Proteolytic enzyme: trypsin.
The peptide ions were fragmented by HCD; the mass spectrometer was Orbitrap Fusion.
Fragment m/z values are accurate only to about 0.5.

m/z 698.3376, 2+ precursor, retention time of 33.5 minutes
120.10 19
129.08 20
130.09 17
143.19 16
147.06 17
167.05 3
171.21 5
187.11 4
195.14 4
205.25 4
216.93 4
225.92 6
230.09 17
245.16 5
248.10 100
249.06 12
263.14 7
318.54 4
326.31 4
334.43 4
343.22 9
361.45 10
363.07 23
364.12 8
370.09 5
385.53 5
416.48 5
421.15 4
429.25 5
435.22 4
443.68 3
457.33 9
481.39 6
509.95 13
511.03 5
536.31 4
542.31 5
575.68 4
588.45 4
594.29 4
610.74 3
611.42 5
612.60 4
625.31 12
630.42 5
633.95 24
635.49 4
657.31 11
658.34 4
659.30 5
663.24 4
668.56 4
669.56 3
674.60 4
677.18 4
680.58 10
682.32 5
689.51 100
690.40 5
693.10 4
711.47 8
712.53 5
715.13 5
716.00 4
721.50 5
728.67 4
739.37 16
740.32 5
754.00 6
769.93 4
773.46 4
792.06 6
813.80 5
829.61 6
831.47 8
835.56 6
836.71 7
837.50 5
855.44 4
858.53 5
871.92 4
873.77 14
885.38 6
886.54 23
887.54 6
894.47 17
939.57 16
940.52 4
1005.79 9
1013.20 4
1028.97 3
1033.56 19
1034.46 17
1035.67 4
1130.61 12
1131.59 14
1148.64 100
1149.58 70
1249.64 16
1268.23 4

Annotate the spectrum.
y1 +K at 147.06, y2 +T at 248.10, y3 +D at 363.07, y5 +FF at 657.31, y8 +PNA at 939.57, y11++ +GRN at 633.95, b2 +EG at 187.11, b3 +R at 343.22, b4 +N at 457.33, b7 +PNA at 739.37, b8 +F at 886.54, b9 +F at 1033.56, b10 +D at 1148.64, b11 +T at 1249.64, y1-H2O at 129.08, y2-H2O at 230.09, b5-H2O at 536.31, b7-H2O at 721.50, b10-H2O at 1130.61, b10-NH3 at 1131.59, a4 at 429.25, parent-H2O++ at 689.51, imm F at 120.10, y3 iso1 at 364.12, y5 iso1 at 658.34, b7 iso1 at 740.32, b8 iso1 at 887.54, y8 iso1 at 940.52, b10 iso1 at 1149.58

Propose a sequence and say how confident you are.
EGRNPNAFFDTK
Confidence: almost certain

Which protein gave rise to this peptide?
Calcium-binding protein (BK022_23695, A0A1S1NVS5), residues 274 to 285; it is shared, with other genes numbering 1.

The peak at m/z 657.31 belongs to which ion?
m/z 657.31: y5, the last 5 residues (FFDTK), charge 1+.